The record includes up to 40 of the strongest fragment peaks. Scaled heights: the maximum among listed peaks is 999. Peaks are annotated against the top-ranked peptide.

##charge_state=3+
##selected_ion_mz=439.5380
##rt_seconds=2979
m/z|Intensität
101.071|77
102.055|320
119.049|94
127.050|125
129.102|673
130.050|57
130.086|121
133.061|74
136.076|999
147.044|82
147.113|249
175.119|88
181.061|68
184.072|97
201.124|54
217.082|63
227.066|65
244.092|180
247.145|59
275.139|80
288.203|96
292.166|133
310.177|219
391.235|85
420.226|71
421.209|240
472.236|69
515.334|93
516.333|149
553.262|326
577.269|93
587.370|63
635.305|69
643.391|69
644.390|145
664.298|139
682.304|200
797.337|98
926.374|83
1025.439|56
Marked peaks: imm. Q 101.071; imm. E 102.055; y1-H2O 129.102; y1-NH3 130.086; imm. Y 136.076; y1 147.113; int. DQ 244.092; b2-NH3 275.139; b2 292.166; y2 310.177; b3 391.235; y3-H2O 420.226; y3-NH3 421.209; y4 553.262; y9++ 577.269; b5 635.305; y5-H2O 664.298; y5 682.304; y6 797.337; y7 926.374; y8 1025.439
Top hit: YKVEN(deam)EDQYK (prob. 0.99)
Modified residues: deamidation on N5; Formula: C58H85N13O22; Calculated monoisotopic mass: 1315.5932 Da; Error: -0.8 ppm; Explained intensity: 74%; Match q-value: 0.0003; From protein: Cytochrome c oxidase subunit 6, mitochondrial (COX6, P00427); Protein's organism: Saccharomyces cerevisiae; Order not fixed by the main ion series: D7-Q8

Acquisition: Taxon: Saccharomyces cerevisiae. Sample details: material: mitochondria. The peptides come from proteins digested with trypsin. MS instrument: Orbitrap Exploris 480.